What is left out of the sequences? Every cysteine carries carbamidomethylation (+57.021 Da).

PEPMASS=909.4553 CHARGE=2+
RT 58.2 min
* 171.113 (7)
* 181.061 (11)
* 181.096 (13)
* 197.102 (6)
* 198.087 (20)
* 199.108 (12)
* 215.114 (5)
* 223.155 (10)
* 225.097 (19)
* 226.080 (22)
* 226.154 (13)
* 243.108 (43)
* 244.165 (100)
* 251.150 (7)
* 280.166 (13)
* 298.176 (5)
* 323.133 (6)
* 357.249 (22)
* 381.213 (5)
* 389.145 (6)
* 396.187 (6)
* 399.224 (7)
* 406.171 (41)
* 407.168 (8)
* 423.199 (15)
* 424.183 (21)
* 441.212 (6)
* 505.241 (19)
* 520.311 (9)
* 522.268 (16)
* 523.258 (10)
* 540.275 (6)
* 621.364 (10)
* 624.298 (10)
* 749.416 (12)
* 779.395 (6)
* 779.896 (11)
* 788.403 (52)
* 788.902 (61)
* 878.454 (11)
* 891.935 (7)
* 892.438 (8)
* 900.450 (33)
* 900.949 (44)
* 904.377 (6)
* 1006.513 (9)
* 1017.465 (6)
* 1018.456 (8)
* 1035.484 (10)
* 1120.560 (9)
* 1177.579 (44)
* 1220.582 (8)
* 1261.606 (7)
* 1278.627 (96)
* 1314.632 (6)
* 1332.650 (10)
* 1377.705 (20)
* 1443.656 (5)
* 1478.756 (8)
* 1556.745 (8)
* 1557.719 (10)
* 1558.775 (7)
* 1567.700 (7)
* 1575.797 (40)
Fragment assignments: 171.113 is int(PT-CO), 181.096 is int(PT-H2O), 199.108 is int(PT), 215.114 is a2, 225.097 is b2-H2O, 226.080 is b2-NH3, 226.154 is y2-H2O, 243.108 is b2, 244.165 is y2, 280.166 is int(PTV-H2O), 298.176 is int(PTV), 323.133 is b3-NH3, 357.249 is y3, 399.224 is int(PTVT), 423.199 is b4-H2O, 424.183 is b4-NH3, 441.212 is b4, 520.311 is y4, 522.268 is b5-H2O, 540.275 is b5, 621.364 is y5, 624.298 is b6-NH3, 749.416 is y6, 779.395 is y14-H2O 2+, 779.896 is y14-NH3 2+, 788.403 is y14 2+, 788.902 is y14 2+ 13C, 878.454 is y7, 900.450 is precursor-H2O 2+, 900.949 is precursor-NH3 2+, 1006.513 is y8, 1120.560 is y9, 1177.579 is y10, 1261.606 is y11-NH3, 1278.627 is y11, 1377.705 is y12, 1443.656 is b13-H2O, 1478.756 is y13, 1556.745 is b14-H2O, 1557.719 is b14-NH3, 1558.775 is y14-NH3, 1575.797 is y14
Assignment: QNPTVTGNQEQTYLPK
Chance of being right: 0.99
PTMs: none
Elemental formula: C78H124N22O28
Precursor error: +0.3 ppm
Share of listed intensity explained: 79%
Bond coverage: 13 of 15
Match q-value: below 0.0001
Residues the ladder does not order: Q1-N2, P15-K16

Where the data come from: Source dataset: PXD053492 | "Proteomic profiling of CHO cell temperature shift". This one is from Cricetulus griseus. The sample: strain: CHO-K1 (monoclonal antibody producing); material: cells; medium: SFM-II; treatment: 37 °C (no shift). Cleavage enzyme: trypsin. Spectra from Orbitrap Eclipse, fragmentation method HCD.